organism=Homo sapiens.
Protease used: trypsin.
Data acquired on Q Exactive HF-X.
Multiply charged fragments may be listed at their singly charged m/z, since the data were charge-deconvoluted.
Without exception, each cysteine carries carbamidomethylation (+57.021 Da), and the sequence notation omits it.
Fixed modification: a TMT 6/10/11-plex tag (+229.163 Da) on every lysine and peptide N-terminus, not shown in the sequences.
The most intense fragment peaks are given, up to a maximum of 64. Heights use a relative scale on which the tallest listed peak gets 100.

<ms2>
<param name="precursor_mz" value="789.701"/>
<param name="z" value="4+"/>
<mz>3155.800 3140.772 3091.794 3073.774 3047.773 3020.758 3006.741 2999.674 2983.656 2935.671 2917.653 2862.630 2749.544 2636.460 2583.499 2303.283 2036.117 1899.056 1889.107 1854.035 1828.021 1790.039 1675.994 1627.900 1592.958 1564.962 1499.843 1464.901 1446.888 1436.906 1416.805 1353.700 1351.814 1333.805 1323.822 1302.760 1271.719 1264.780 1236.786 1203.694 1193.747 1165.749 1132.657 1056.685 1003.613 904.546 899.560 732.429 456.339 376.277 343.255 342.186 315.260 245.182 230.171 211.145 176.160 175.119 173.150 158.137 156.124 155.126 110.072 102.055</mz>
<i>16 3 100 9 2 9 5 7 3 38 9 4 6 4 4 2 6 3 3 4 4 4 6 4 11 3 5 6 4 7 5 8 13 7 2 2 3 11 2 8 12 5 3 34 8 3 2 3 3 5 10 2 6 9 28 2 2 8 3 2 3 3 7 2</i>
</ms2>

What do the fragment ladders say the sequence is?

Precursor m/z 789.701 at 4+ works out to 3154.775 Da neutral mass.

Series: y; read from: C-terminus; start: water plus a proton (19.018):
y1 175.119: +156.101 = R
y(n) 904.546: +729.427 = an unresolved gap
y(n) 1003.613: +99.067 = V
y(n) 1132.657: +129.044 = E
y(n) 1203.694: +71.037 = A
y(n) 1302.760: +99.066 = V
y(n) 1416.805: +114.045 = N
Intact peptide (MH+) less the final y ion: 1738.98 = an unresolved gap

Here is the b series, read from the N-terminus and starting from a proton (1.007):
b1 343.255: +342.248 = L/I with the terminal +229.16
b2 456.339: +113.084 = L/I
b(n) 1056.685: +600.346 = an unresolved gap
b(n) 1193.747: +137.062 = H
b(n) 1264.780: +71.033 = A
b(n) 1351.814: +87.034 = S
b(n) 1464.901: +113.087 = L/I
b(n) 1592.958: +128.057 = Q
b(n) 1854.035: +261.077 = a gap that fits C(+57.02) + T, or M(+15.99) + N (order open)

Between the cleavages of b 1592.958 and y 1416.805, by the precursor mass: 147.03 = M(+15.99)

Putting the steps together: LL[600.346 Da]HASLQM(ox)NVAEV[729.427 Da]R. This is not a full sequence. L = Leu or Ile.

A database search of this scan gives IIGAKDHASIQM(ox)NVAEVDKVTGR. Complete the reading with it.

GAK(tmt)D weighs 600.343, for the gap of 600.346.
DK(tmt)VTG weighs 729.422, for the gap of 729.427.
The whole peptide comes to 3154.774 Da, against 3154.775 measured.

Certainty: 0.99
Identified fragments: 175.119 y1 +R, 904.546 y6, 1003.613 y7 +V, 1132.657 y8 +E, 1203.694 y9 +A, 1302.760 y10 +V, 1416.805 y11 +N, 343.255 b1 +I, 456.339 b2 +I, 1056.685 b6, 1193.747 b7 +H, 1264.780 b8 +A, 1351.814 b9 +S, 1464.901 b10 +I, 1592.958 b11 +Q, 1854.035 b13 +M(ox)N, 1499.843 y12-CH4SO, 1627.900 y13-CH4SO, 1828.021 y15-CH4SO, 1899.056 y16-CH4SO, 2036.117 y17-CH4SO, 2636.460 y21-CH4SO, 2749.544 y22-CH4SO, 1333.805 b9-H2O, 1446.888 b10-H2O, 1675.994 b12-CH4SO, 1790.039 b13-CH4SO, 1889.107 b14-CH4SO, 2303.283 b18-CH4SO, 315.260 a1, 1165.749 a7, 1236.786 a8, 1323.822 a9, 1436.906 a10, 1564.962 a11, 3155.800 parent, 102.055 imm E, 110.072 imm H, 230.171 whole tag